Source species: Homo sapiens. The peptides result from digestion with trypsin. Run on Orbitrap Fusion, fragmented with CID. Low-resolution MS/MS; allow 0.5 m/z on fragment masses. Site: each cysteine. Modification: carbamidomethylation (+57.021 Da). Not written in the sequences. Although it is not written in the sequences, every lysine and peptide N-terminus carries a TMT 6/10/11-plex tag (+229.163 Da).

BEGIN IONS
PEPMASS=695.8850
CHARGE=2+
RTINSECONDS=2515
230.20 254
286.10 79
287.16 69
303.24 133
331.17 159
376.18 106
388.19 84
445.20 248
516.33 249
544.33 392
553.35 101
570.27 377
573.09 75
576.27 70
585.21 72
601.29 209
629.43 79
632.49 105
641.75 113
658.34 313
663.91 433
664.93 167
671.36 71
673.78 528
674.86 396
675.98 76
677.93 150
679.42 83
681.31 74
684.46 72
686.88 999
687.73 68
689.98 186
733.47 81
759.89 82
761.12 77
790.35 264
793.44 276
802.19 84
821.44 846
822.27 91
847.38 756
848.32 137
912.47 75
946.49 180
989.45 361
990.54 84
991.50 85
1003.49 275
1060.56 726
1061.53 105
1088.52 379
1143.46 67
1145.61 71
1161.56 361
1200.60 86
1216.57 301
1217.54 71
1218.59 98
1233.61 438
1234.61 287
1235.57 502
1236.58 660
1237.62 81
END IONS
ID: TGGVGGYPAVGAR, secure
PTMs: only the fixed ones; Explained intensity: 55%; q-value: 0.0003; Neutral mass: 1389.755 Da; Order not shown by the fragments: P8-A9
Annotated peaks: 286.10 y3-NH3, 303.24 a1 or y3, 331.17 b1, 388.19 b2, 445.20 b3, 516.33 a4, 544.33 b4, 553.35 y6-NH3, 570.27 y6, 601.29 b5, 658.34 b6, 686.88 p-H2O^2, 733.47 y7, 790.35 y8, 821.44 b7, 822.27 b7 13C, 847.38 y9, 848.32 y9 13C, 946.49 y10, 989.45 b9, 990.54 b9 13C, 1003.49 y11, 1060.56 y12, 1061.53 y12 13C, 1088.52 b10, 1145.61 b11, 1216.57 b12, 1217.54 b12 13C